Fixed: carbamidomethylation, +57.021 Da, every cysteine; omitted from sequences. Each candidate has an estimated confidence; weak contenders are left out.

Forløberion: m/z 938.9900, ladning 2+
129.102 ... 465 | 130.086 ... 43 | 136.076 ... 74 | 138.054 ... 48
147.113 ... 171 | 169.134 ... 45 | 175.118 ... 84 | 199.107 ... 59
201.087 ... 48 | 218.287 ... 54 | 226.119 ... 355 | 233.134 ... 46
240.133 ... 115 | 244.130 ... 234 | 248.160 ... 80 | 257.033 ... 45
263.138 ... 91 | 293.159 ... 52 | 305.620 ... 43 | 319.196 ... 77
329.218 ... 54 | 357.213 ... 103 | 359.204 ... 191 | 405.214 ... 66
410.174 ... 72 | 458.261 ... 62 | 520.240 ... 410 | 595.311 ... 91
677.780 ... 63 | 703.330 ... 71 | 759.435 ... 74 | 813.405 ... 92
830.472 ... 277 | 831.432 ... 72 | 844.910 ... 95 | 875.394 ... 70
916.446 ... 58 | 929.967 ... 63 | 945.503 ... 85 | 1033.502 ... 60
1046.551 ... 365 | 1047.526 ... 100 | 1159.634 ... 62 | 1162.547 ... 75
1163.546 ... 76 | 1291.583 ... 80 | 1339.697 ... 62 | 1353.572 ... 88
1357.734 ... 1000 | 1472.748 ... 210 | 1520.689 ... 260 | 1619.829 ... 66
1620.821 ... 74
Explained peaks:
175.118  y1
199.107  int PT
240.133  b2-H2O
359.204  y3
405.214  b3
520.240  b4
759.435  y7
813.405  b7-H2O
830.472  y8
831.432  b7
945.503  y9
1046.551  y10
1159.634  y11
1357.734  y13
1472.748  y14
1619.829  y15
1620.821  y15 isotope
Best match: KEFDPTITDASLSLPSR, probability 99%
Modified residues: none; Formula: C82H133N21O29; Monoisotopic mass: 1875.9578 Da; Mass error: +4.1 ppm; Bonds covered: 10 of 16; Source protein: Caldesmon (CALD1, Q05682); Species: Homo sapiens; Measured neutral mass: 1875.965 Da

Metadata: Sample source (organism): Homo sapiens. Sample details: material: saphenous vein tissue; clinical group: normal saphenous vein; extract: 0.5 M NaCl extract. Fragmentation was done with HCD.